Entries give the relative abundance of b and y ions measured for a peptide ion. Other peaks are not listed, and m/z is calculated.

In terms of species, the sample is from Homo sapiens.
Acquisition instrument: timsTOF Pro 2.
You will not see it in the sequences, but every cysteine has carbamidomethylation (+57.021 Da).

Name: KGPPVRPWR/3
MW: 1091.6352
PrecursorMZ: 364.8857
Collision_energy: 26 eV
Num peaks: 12
357.2139 13 y5++
361.1983 31 y2
380.2292 13 b4
405.7403 100 y6++
454.2667 39 y7++
458.2510 23 y3
479.2976 29 b5
482.7774 58 y8++
614.3521 21 y4
713.4205 11 y5
732.4515 15 b7
810.4733 42 y6

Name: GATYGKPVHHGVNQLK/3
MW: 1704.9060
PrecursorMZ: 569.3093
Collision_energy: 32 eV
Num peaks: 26
260.1969 57 y2
398.2272 63 y7++
450.1983 64 b5
466.7567 39 y8++
502.2984 29 y4
516.2909 43 y9++
524.7698 49 b10++
553.2805 43 b11++
564.8173 53 y10++
578.2933 30 b6
601.3668 67 y5
628.8647 72 y11++
657.3755 100 y12++
658.3882 47 y6
659.8362 73 b13++
738.9072 62 y13++
774.4145 46 b8
780.4075 60 b15++
789.4310 50 y14++
795.4471 51 y7
824.9495 81 y15++
911.4734 14 b9
932.5061 29 y8
1031.5745 24 y9
1128.6272 25 y10
1204.6222 5 b12

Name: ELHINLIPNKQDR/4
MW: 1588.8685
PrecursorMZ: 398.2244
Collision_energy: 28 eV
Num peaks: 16
290.1459 57 y2
330.6748 65 y5++
379.2012 68 y6++
380.1928 61 b3
418.2045 96 y3
492.2853 28 y8++
493.2769 40 b4
546.2994 100 y4
607.3198 89 b5
660.3423 84 y5
674.3782 28 y11++
720.4039 24 b6
757.3951 41 y6
833.4880 16 b7
870.4792 28 y7
983.5632 25 y8

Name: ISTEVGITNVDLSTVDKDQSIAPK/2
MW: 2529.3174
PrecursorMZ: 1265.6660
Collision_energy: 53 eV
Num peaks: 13
431.2137 67 b4
530.2820 64 b5
587.3035 65 b6
700.3876 95 b7
758.4043 50 y7
801.4352 95 b8
886.4993 50 y8
1001.5262 43 y9
1014.5466 49 b10
1129.5735 60 b11
1288.6743 64 y12
1401.7584 27 y13
1615.8538 100 y15

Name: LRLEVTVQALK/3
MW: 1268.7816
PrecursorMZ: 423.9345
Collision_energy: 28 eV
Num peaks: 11
260.1969 65 y2
331.2340 60 y3
356.7213 65 b6++
459.2926 52 y4
512.3191 67 b4
558.3610 62 y5
611.3875 52 b5
659.4086 100 y6
712.4352 57 b6
758.4771 8 y7
811.5036 40 b7

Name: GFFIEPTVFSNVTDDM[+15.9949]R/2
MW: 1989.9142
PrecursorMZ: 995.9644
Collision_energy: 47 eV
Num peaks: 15
352.1656 100 b3
437.1813 55 y3
465.2496 61 b4
594.2922 87 b5
653.2559 47 y5
691.3450 52 b6
752.3243 80 y6
866.3672 29 y7
891.4611 41 b8
953.3993 92 y8
1100.4677 61 y9
1199.5361 17 y10
1300.5837 41 y11
1338.6729 36 b12
1397.6366 45 y12

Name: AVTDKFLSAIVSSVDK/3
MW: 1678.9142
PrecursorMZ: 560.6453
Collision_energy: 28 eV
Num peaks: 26
262.1397 83 y2
361.2082 43 y3
387.1874 46 b4
431.7371 51 b8++
448.2402 46 y4
515.2824 50 b5
523.7977 61 b10++
535.2722 46 y5
573.3319 89 b11++
634.3406 92 y6
647.3743 50 y12++
662.3508 49 b6
704.8878 64 y13++
747.4247 81 y7
755.4116 96 y14++
775.4349 65 b7
818.4618 41 y8
862.4669 11 b8
905.4938 100 y9
933.5040 80 b9
1018.5779 45 y10
1046.5880 57 b10
1165.6464 73 y11
1293.7413 39 y12
1509.8159 7 y14
1608.8843 7 y15

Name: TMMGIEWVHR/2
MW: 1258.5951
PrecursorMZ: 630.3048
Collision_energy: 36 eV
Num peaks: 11
233.0954 30 b2
312.1779 30 y2
364.1359 18 b3
421.1574 29 b4
597.3256 23 y4
663.2841 19 b6
726.3682 42 y5
839.4523 33 y6
896.4737 100 y7
1027.5142 32 y8
1085.4907 3 b9

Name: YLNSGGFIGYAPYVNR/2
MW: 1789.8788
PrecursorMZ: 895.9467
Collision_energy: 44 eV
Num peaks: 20
277.1547 89 b2
388.2303 42 y3
391.1976 68 b3
478.2296 73 b4
551.2936 57 y4
592.2725 69 b6
648.3464 100 y5
719.3835 65 y6
739.3409 35 b7
852.4250 30 b8
882.4468 78 y7
939.4683 94 y8
1052.5524 62 y9
1072.5098 54 b10
1143.5470 36 b11
1199.6207 57 y10
1256.6422 10 y11
1313.6637 51 y12
1400.6957 46 y13
1514.7386 46 y14

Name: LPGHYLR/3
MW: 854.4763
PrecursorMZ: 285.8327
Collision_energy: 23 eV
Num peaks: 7
288.2030 27 y2
294.6663 53 y4++
323.1770 45 y5++
371.7034 36 y6++
451.2664 100 y3
588.3253 60 y4
645.3467 47 y5

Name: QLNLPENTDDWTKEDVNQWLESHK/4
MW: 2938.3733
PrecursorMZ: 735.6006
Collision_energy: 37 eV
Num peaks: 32
356.1928 100 b3
371.2037 89 y3
400.2085 78 y6++
469.2769 77 b4
500.2463 82 y4
566.3297 68 b5
570.7935 87 y9++
613.3304 93 y5
692.8282 76 y11++
695.3723 50 b6
756.8757 88 y12++
799.4097 47 y6
807.3995 55 y13++
809.4152 38 b7
900.4078 55 b15++
910.4629 83 b8
927.4683 43 y7
949.9420 31 b16++
957.9527 63 y15++
1006.9634 89 b17++
1015.4661 44 y16++
1025.4899 22 b9
1041.5112 43 y8
1065.9900 60 y17++
1070.9927 54 b18++
1123.0115 63 y18++
1140.5167 42 b10
1140.5796 39 y9
1187.5327 47 y19++
1220.5745 58 b20++
1236.0591 48 y20++
1255.6066 51 y10

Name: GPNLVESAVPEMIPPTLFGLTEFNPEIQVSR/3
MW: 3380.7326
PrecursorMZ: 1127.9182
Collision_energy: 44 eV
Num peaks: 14
481.2769 58 b5
489.2780 100 y4
716.8752 53 y12++
731.4046 70 y6
745.3859 67 y13++
768.3887 25 b8
828.4574 62 y7
867.4570 58 b9
942.5003 47 y8
1023.0388 70 y18++
1089.5687 38 y9
1218.6113 26 y10
1258.1487 57 y22++
1337.6770 42 b13